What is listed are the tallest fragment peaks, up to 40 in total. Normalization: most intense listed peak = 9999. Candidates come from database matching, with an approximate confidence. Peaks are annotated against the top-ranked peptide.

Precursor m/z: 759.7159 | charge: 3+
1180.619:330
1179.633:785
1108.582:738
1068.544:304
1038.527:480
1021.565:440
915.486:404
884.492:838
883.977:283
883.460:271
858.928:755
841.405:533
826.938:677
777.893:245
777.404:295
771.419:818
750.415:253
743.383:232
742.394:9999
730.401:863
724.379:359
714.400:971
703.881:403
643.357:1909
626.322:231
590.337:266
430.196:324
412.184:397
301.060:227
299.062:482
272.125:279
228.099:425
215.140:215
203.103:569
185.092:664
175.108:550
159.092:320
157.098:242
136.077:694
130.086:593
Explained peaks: 643.357: y6, 771.419: y7, 884.492: y8, 1021.565: y9, 1108.582: y10, 1179.633: y11, 703.881: y13^2, 777.404: y14^2, 858.928: y15^2, 915.486: y16^2, 203.103: b2, 626.322: y6-17, 826.938: y15-64^2, 185.092: b2-18, 272.125: b3-18, 430.196: b5-18, 175.108: a2, 136.077: imm(Y)
Peptide: TTSSAIYM(+15.99)NLASHIQPGTVNR, probability 0.99
PTMs: oxidation on M8 | Formula: C96H157N29O33S | Calculated mass: 2276.1219 Da | Protein match: Transcriptional repressor p66-beta (Gatad2b, Q8VHR5) | Position in protein: 312-332 | Order not fixed by the main ion series: S3-A5, N9-L10, P16-R21

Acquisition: Sample from Mus musculus. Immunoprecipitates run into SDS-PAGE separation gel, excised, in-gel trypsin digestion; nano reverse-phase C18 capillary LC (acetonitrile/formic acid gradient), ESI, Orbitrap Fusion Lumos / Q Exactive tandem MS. The enzyme used for digestion was trypsin. Fragment spectra were generated by HCD and measured on Orbitrap Fusion Lumos.